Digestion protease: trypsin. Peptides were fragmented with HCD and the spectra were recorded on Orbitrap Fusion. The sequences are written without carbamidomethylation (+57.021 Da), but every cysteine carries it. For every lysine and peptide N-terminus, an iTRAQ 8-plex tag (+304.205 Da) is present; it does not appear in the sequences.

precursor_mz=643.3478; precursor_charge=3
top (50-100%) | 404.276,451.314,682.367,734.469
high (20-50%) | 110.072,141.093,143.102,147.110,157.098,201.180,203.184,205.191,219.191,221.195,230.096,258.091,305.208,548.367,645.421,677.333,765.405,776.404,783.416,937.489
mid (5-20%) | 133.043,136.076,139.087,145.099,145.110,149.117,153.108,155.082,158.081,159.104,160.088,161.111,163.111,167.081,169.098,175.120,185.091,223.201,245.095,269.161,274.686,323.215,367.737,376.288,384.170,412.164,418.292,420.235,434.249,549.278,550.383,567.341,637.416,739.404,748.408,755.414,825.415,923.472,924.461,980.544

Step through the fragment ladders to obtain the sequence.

For precursor m/z 643.3478 and charge 3+: neutral mass 1927.022 Da.

y ladder, read from the C-terminal end, beginning with water plus a proton (19.018):
y1 451.314: +432.296 = K(+304.21)
y2 550.383: +99.069 = V
y3 637.416: +87.033 = S
y4 734.469: +97.053 = P
From the last y ion to the whole peptide (MH+): 1193.56 = a stretch that the mass alone does not identify

The b ladder begins at 1.007 (a proton) and is read from the N-terminus:
b1 404.276: +403.269 = V with the terminal +304.21
b2 567.341: +163.065 = Y
b3 682.367: +115.026 = D
b4 783.416: +101.049 = T
b6 937.489: +154.073 = possibly G + P

From b 937.489, y 734.469 and the neutral mass: 257.08 = possibly C(+57.02) + P

Combined: VYDT{154.073}{257.08}PSVK. These steps give only the mass of each gap.

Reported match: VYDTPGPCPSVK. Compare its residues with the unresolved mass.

PG accounts for the 154.073 gap (calc. 154.074).
PC(cam) accounts for the 257.08 gap (calc. 257.083).
Whole peptide: calculated 1927.033 Da, measured 1927.022.

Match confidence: 0.99
Peak assignments: immonium C(cam) 133.043; immonium Y 136.076; y_4++ 367.737; a_1+ 376.288; b_1+ 404.276; int PGPC 412.164; y_1+ 451.314; y_2+ 550.383; b_2+ 567.341; y_3+ 637.416; b_3+ 682.367; y_4+ 734.469; b_4-H2O+ 765.405; b_4+ 783.416; b_6+ 937.489